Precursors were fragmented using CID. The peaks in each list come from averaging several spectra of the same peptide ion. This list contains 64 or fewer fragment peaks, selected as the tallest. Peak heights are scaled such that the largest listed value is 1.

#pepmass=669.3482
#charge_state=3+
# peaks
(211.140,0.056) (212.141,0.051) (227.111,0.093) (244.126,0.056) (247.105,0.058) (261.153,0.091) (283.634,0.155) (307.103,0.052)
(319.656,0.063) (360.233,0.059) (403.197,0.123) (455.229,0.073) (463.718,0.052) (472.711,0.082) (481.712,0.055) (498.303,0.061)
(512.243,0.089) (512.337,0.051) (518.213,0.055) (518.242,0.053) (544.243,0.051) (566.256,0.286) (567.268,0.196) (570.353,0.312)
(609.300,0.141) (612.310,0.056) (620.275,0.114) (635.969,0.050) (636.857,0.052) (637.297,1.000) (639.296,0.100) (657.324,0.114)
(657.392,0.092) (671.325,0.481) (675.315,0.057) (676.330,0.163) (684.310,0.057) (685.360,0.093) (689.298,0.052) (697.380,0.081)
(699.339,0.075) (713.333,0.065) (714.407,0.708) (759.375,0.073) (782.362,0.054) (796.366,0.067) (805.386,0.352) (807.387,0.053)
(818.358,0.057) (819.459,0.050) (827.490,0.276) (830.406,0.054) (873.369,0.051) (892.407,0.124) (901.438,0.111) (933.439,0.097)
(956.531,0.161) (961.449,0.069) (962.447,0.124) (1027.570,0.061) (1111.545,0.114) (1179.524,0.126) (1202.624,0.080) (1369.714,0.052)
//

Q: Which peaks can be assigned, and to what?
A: 211.140 int PI, 244.126 y2-NH3, 261.153 y2, 283.634 b5++, 403.197 b8++, 481.712 b10-NH3++, 566.256 b5, 567.268 b5 isotope, 570.353 y5, 609.300 a6, 620.275 b6-NH3, 637.297 b6, 657.392 y6, 675.315 b14++, 685.360 y14++, 697.380 y7-NH3, 714.407 y7, 805.386 b8, 827.490 y8, 892.407 b9, 956.531 y9, 961.449 b10-H2O, 1027.570 y10, 1179.524 b12, 1369.714 y14

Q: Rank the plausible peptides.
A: HVSNQAPASSAELGSPIVNK [very high, 99%]